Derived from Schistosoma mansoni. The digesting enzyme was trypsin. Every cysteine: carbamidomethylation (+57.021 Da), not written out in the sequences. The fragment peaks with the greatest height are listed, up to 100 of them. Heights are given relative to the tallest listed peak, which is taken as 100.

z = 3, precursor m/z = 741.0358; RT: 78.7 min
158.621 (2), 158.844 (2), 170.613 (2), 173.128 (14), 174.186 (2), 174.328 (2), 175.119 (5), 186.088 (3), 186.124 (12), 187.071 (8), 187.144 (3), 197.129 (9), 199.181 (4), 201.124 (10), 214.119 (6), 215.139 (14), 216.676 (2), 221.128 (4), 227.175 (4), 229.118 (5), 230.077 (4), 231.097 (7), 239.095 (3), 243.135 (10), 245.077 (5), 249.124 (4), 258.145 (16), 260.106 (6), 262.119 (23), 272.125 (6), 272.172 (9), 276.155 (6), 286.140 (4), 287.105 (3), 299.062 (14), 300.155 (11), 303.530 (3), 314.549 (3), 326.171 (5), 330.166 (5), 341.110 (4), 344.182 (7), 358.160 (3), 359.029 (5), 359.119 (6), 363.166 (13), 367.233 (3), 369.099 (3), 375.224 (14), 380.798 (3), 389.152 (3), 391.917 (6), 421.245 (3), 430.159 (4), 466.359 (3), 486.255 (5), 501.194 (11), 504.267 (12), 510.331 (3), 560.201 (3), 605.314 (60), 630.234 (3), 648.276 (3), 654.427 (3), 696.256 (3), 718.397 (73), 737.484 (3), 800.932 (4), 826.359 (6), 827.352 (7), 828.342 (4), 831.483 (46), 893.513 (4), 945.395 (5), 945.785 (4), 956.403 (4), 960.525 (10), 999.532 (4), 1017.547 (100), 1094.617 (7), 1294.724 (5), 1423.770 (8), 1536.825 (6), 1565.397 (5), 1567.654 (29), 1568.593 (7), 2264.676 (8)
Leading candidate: AAENDELTFNVGEIITEVEK (confidence 0.99)
Modified residues: none
Monoisotopic mass: 2220.0798 Da
Error: +2.6 ppm
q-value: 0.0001
Protein match: Putative cortactin (A0A3Q0KVC0)
Protein positions: 414-433
Taxon: Schistosoma mansoni
Precursor neutral mass: 2220.086 Da
Stretches of unproven order: A1-E3, N4-D5, L7-V11, E19-K20
Fragment annotation: 276.155 (y2); 375.224 (y3); 504.267 (y4); 605.314 (y5); 718.397 (y6); 831.483 (y7); 960.525 (y8); 1017.547 (y9); 272.125 (b3); 501.194 (b5); 630.234 (b6); 258.145 (y2-H2O); 486.255 (y4-H2O); 999.532 (y9-H2O); 826.359 (b8-H2O); 186.124 (internal NV-CO); 187.071 (internal GE); 187.144 (internal LT-CO); 197.129 (internal LT-H2O); 199.181 (internal II-CO); 201.124 (internal EV-CO); 214.119 (internal NV); 215.139 (internal LT); 221.128 (internal TF-CO); 227.175 (internal II); 229.118 (internal EV); 230.077 (internal ND); 231.097 (internal TE); 243.135 (internal EL); 245.077 (internal DE); 249.124 (internal TF); 262.119 (internal FN); 286.140 (internal VGE); 300.155 (internal GEI); 326.171 (internal ELT-H2O); 330.166 (internal TEV); 341.110 (internal END-H2O); 344.182 (internal ELT); 358.160 (internal DEL); 359.119 (internal END); 363.166 (internal TFN); 430.159 (internal AEND)